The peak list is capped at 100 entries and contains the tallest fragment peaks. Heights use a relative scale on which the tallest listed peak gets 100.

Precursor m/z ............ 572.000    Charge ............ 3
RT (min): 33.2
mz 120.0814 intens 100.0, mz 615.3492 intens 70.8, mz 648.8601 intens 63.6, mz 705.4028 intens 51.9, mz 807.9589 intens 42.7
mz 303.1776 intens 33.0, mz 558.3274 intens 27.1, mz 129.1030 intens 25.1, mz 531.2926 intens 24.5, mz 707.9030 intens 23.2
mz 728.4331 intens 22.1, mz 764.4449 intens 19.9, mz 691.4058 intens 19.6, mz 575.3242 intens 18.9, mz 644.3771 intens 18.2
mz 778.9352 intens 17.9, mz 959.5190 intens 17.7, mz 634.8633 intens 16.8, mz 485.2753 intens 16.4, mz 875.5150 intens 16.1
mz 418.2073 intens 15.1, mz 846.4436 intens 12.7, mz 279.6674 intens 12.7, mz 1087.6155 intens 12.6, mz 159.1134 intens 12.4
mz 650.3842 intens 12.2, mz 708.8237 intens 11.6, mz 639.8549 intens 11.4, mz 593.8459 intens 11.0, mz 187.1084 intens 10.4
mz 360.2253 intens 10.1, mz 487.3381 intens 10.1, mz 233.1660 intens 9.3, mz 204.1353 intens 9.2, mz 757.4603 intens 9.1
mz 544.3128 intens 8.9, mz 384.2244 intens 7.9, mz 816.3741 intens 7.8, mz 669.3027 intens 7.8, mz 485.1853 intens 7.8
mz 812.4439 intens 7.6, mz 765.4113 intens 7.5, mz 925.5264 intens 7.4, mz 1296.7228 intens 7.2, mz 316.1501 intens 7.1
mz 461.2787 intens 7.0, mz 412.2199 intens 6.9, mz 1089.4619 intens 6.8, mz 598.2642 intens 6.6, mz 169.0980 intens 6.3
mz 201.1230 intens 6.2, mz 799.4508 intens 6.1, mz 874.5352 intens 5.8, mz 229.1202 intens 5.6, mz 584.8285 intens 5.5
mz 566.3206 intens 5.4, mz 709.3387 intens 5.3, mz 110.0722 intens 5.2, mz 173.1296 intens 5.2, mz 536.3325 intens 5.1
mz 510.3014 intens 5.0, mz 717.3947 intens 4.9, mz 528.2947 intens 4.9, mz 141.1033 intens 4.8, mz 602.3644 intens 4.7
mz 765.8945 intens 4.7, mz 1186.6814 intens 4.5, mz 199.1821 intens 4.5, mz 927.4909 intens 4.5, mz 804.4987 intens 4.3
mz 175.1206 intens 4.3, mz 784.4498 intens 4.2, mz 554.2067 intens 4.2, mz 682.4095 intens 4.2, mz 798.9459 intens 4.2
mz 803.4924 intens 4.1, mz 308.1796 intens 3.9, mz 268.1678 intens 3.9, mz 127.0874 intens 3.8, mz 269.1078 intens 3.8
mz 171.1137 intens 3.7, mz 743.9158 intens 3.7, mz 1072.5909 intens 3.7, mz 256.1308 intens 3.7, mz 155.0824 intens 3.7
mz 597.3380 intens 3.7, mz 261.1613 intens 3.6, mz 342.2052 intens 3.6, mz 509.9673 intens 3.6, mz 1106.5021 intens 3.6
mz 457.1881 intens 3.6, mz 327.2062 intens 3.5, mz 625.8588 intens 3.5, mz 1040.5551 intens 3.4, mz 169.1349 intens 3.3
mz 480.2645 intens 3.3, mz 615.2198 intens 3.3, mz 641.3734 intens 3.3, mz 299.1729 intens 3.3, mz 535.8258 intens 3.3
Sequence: VSLDIVKIEDDLRAK
Estimated probability: 0.99
Calculated mass: 1712.9672 Da; Matched intensity: 25%; Bonds covered: 12 of 14; Source protein: Protein-glutamate methylesterase/protein-glutamine glutaminase (cheB, A0A4P6HJA2); Protein positions: 110-124; Measured neutral mass: 1712.978 Da; Stretches of unproven order: L12-A14
Fragment ions: 487.3381 = y4 | 602.3644 = y5 | 717.3947 = y6 | 846.4436 = y7 | 959.5190 = y8 | 480.2645 = y8^2 | 1087.6155 = y9 | 544.3128 = y9^2 | 1186.6814 = y10 | 593.8459 = y10^2 | 650.3842 = y11^2 | 707.9030 = y12^2 | 764.4449 = y13^2 | 509.9673 = y13^3 | 807.9589 = y14^2 | 187.1084 = b2 | 784.4498 = b14^2 | 129.1030 = y1-H2O | 201.1230 = y2-NH3 | 799.4508 = y14-NH3^2 | 169.0980 = b2-H2O | 159.1134 = a2 | 566.3206 = p-NH3^3 | 316.1501 = internal SLD | 342.2052 = internal LDI | 510.3014 = y13^3 isotope
Apparently also in the isolation window: MTDHIAFSADKQALLLLDQR/4 at m/z 572.30, with 175.1206 = y1 | 303.1776 = y2 | 418.2073 = y3 | 485.1853 = b4 | 531.2926 = y4 | 598.2642 = b5 | 644.3771 = y5 | 669.3027 = b6 | 757.4603 = y6 | 816.3741 = b7

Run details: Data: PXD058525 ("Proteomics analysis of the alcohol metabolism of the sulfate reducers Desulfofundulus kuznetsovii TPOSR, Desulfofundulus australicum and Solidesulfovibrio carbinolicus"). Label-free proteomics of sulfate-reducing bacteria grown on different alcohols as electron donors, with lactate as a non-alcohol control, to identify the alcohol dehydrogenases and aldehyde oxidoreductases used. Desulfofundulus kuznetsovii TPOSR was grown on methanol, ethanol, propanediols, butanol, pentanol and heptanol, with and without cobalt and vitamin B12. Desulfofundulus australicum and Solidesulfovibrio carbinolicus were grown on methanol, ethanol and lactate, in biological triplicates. Experimental condition: material: cells; genotype: wild type; treatment: electron donor: methanol; dose: 20 mM; medium: sulfate basal medium with cobalt and vitamin B12; time: mid-exponential phase. The proteins had been digested by trypsin. The measurements used Orbitrap Exploris 480 as the mass spectrometer and HCD for fragmentation.